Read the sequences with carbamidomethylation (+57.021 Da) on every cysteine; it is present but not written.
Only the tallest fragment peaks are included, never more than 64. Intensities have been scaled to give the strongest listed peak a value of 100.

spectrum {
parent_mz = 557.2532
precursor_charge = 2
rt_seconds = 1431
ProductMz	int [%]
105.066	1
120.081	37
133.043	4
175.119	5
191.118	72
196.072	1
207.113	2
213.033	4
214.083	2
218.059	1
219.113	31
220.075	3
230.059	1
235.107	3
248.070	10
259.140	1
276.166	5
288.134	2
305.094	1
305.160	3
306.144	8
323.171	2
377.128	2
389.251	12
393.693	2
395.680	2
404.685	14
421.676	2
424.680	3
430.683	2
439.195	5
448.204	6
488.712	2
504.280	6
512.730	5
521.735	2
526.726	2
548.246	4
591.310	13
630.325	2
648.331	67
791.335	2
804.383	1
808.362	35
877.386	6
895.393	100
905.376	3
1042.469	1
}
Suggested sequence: AFSCGSDLTR (secure, 99%)
Mods: only the fixed ones | Calculated mass: 1112.4921 Da | Share of listed intensity explained: 94% | Backbone bonds with an ion: 9 of 9 | Order not fixed by the main ion series: none
Peaks accounted for:
| m/z | ion |
|---|---|
| 120.081 | imm(F) |
| 133.043 | imm(C(cam)) |
| 175.119 | y1 |
| 191.118 | a2 |
| 207.113 | internal FS-CO |
| 218.059 | internal CG |
| 219.113 | b2 |
| 220.075 | internal SC-CO |
| 230.059 | internal SC-H2O |
| 235.107 | internal FS |
| 248.070 | internal SC |
| 259.140 | y2-NH3 |
| 276.166 | y2 |
| 288.134 | b3-H2O |
| 305.094 | internal SCG |
| 306.144 | b3 |
| 389.251 | y3 |
| 395.680 | y7-H2O++ |
| 404.685 | y7++ |
| 439.195 | y8-H2O++ |
| 448.204 | y8++ |
| 504.280 | y4 |
| 512.730 | y9-H2O++ |
| 521.735 | y9++ |
| 548.246 | parent-H2O++ |
| 591.310 | y5 |
| 630.325 | y6-H2O |
| 648.331 | y6 |
| 791.335 | y7-NH3 |
| 808.362 | y7 |
| 877.386 | y8-H2O |
| 895.393 | y8 |
| 1042.469 | y9 |

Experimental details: Fragmentation by HCD. The peptides are synthetic standards.